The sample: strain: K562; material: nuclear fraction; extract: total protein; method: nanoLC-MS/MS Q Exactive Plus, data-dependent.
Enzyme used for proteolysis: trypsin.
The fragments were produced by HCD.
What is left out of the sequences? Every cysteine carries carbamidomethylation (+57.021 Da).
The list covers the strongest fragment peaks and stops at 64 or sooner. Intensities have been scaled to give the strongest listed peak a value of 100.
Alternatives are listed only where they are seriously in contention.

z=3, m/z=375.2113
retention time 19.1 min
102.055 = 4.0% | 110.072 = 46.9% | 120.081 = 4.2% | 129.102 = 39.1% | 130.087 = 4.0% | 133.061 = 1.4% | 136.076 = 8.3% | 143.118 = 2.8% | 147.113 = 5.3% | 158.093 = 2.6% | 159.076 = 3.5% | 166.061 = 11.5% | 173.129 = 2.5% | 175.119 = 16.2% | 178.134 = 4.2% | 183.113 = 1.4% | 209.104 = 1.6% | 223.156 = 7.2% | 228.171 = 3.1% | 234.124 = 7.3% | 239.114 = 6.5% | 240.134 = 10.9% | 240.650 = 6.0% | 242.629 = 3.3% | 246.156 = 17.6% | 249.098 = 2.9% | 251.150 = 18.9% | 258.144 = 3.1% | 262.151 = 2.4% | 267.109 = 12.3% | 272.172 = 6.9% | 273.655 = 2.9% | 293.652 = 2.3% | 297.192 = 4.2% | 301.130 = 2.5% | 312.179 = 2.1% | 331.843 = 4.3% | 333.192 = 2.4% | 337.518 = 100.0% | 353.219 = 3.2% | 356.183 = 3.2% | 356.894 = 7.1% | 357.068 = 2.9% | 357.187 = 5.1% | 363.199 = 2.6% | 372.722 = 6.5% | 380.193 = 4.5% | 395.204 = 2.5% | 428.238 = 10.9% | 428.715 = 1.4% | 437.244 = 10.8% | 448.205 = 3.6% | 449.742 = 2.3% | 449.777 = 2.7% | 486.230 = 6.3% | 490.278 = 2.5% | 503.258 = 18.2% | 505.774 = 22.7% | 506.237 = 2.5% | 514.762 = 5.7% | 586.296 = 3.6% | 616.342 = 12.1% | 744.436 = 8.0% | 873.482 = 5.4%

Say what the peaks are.
102.055  E immonium
110.072  H immonium
158.093  y(1)-NH3
175.119  y(1)
223.156  a(2)
239.114  int(HE-CO)
240.134  int(EK-H2O)
246.156  y(2)
249.098  int(HE-H2O)
251.150  b(2)
258.144  int(EK)
267.109  int(HE)
337.518  y(8)³⁺
357.187  y(3)-H2O
372.722  y(6)²⁺
380.193  b(3)
395.204  int(HEK)
428.238  y(7)-H2O²⁺
437.244  y(7)²⁺
486.230  y(4)-NH3
490.278  b(4)-H2O
503.258  y(4)
505.774  y(8)²⁺
616.342  y(5)
744.436  y(6)
873.482  y(7)

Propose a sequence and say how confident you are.
#1 LHEKIQEAR - 0.99